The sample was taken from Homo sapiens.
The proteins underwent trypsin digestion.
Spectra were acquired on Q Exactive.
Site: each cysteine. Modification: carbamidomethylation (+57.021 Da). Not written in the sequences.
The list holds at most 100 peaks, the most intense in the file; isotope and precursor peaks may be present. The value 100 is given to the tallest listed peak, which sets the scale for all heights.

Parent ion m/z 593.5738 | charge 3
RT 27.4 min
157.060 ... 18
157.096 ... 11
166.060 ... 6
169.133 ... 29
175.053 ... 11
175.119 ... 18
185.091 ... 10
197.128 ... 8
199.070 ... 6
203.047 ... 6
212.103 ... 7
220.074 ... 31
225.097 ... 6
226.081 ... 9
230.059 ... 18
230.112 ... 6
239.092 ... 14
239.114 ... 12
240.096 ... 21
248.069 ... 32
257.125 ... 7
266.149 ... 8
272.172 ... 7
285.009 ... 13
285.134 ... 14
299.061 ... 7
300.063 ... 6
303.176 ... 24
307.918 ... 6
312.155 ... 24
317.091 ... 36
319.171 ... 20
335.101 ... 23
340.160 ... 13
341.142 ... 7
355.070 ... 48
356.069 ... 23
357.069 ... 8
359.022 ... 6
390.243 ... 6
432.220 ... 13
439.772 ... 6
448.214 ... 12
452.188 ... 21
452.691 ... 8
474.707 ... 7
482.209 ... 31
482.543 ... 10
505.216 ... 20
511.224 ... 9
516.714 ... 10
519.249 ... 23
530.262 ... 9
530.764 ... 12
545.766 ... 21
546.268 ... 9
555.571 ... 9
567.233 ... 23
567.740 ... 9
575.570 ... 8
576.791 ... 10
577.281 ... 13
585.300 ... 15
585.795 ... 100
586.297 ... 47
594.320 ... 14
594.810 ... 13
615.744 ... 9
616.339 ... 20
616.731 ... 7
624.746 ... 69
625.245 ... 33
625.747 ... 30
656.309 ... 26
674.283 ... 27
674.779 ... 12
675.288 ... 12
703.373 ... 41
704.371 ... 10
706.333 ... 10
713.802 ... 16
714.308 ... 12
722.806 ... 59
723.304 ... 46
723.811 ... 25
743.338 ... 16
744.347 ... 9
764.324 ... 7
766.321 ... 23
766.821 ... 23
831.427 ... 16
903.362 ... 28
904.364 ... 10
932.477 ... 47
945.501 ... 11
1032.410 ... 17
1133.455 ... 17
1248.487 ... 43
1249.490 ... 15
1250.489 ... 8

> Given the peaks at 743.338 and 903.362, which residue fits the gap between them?
Taking the difference yields 160.024, in agreement with cysteine (C) with carbamidomethylation, residue mass 160.031.

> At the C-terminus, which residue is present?
R, arginine.

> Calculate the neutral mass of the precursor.
From (m/z − 1.00728) × 3 we get 1777.700 Da.

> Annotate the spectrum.
y1 +R = 175.119, y3 +GS = 319.171, y4 +E = 448.214, y5 +A = 519.249, y6 +H = 656.309, y7 +S = 743.338, y8 +C = 903.362, y8^2 = 452.188, y9 +E = 1032.410, y9^2 = 516.714, y10 +T = 1133.455, y10^2 = 567.233, y11 +D = 1248.487, y11^2 = 624.746, y12^2 +V = 674.283, y13^2 +P = 722.806, y13^3 = 482.209, y14^2 +S = 766.321, b2 +CS = 248.069, b3 +S = 335.101, y11-18^2 = 615.744, y13-18^2 = 713.802, b2-18 = 230.059, b3-18 = 317.091, a2 = 220.074, int(SP-28) = 157.096, int(PV-28) = 169.133, int(SP) = 185.091, int(PV) = 197.128, int(SH) = 225.097, int(PVD) = 312.155, y8^2 isotope = 452.691, y13^3 isotope = 482.543, y10^2 isotope = 567.740, y11^2 isotope = 625.245, y11^2 2nd isotope = 625.747, y12^2 isotope = 674.779, y13-18^2 isotope = 714.308, y13^2 isotope = 723.304, y13^2 2nd isotope = 723.811, y7 isotope = 744.347, y14^2 isotope = 766.821, y8 isotope = 904.364, y11 isotope = 1249.490, y11 2nd isotope = 1250.489

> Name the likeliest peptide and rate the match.
CSSPVDTECSHAEGSR
Conf.: confident